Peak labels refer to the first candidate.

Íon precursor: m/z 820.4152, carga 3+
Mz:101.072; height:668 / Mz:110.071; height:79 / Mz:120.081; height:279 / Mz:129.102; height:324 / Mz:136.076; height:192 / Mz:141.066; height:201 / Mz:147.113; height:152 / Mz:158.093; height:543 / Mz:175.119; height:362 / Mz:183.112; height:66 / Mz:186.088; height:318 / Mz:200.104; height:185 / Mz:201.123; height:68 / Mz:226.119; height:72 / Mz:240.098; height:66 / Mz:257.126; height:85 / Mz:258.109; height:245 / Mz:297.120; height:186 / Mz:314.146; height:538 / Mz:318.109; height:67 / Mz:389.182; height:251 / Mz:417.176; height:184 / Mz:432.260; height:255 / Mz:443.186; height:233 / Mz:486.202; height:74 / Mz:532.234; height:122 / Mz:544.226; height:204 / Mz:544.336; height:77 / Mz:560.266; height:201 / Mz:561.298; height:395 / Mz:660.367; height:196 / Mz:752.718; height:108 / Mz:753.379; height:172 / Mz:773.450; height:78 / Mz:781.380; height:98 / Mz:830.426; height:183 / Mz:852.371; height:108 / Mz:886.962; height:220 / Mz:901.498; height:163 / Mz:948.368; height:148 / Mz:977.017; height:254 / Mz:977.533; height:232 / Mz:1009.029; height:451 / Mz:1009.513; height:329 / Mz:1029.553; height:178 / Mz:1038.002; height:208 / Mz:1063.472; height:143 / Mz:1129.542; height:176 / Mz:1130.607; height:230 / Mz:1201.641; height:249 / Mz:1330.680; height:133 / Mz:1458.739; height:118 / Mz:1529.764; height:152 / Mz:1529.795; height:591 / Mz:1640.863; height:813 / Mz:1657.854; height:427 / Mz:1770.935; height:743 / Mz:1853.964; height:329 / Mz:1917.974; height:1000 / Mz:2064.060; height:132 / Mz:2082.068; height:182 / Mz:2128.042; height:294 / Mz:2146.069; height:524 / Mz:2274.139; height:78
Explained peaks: 175.119: y_1, 432.260: y_3, 561.298: y_4, 660.367: y_5, 773.450: y_6, 901.498: y_7, 1029.553: y_8, 1130.607: y_9, 1201.641: y_10, 1330.680: y_11, 1458.739: y_12, 1529.795: y_13, 1657.854: y_14, 1770.935: y_15, 1917.974: y_16, 1009.029: y_17 2+, 186.088: b_2, 314.146: b_3, 1853.964: y_16-CH4SO, 977.017: y_17-CH4SO 2+, 2128.042: y_18-NH3, 297.120: b_3-NH3, 158.093: a_2, 200.104: int. AQ, 240.098: int. QE-H2O, 257.126: int. QQ, 258.109: int. QE, 389.182: int. M[Oxidation]LQ, 101.072: imm Q
Suggested sequence: NAQQVM[Oxidation]LQAQEATQQLVEKER with an M+1 precursor
Estimated probability: 0.65
Competing matches: NAQQ[Deamidated]VM[Oxidation]LQAQEATQQLVEKER - 0.25
Protein: Kinesin-like protein (Tb10.61.1750, Q388B7)
Protein positions: 295-315
Observed mass: 2458.224 Da (M+1 peak)

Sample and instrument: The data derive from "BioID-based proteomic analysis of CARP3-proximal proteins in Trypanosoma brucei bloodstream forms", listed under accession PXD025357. Species sampled: Trypanosoma brucei. Sample details: material: cells; time: bloodstream form. Digestion was done with trypsin. The peptides were measured on Q Exactive. Multiply charged fragments may be listed at their singly charged m/z, since the data were charge-deconvoluted.